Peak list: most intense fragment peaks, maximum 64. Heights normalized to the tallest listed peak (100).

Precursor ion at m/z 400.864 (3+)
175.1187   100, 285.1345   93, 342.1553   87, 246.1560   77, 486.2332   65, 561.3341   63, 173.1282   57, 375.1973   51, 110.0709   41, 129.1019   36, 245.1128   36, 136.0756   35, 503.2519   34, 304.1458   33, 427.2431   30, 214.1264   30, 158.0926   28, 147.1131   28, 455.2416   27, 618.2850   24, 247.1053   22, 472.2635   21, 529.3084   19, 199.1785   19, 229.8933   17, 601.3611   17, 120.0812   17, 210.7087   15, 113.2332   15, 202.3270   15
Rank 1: FHGLQDQEAR
Estimated confidence: 99%
Other contenders: none
Elemental formula: C51H77N17O17; Share of listed intensity explained: 59%; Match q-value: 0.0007; From protein: Lysine--tRNA ligase (lysS, Q8XD57); Organism: Escherichia coli; Measured neutral mass: 1199.570 Da; Order not fixed by the main ion series: F1-H2
Interpreted peaks:
mz,ion
175.1187,y1
285.1345,b2
342.1553,b3
246.1560,y2
486.2332,y4-NH3
375.1973,y3
110.0709,H immonium
503.2519,y4
427.2431,a4
158.0926,y1-NH3
455.2416,b4
618.2850,y5
120.0812,F immonium

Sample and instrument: The study compares protein extraction methods for metaproteomics of reclaimed water biofilms. Six methods (B-PER, RIPA, PreOmics, SDS, AllPrep, Urea) were tested on a mixed culture of four bacteria, and the best four were then applied to non-chlorinated and chlorinated treated wastewater effluent biofilms. Protein cleavage by trypsin. Mass spectrometer used: Q Exactive HF.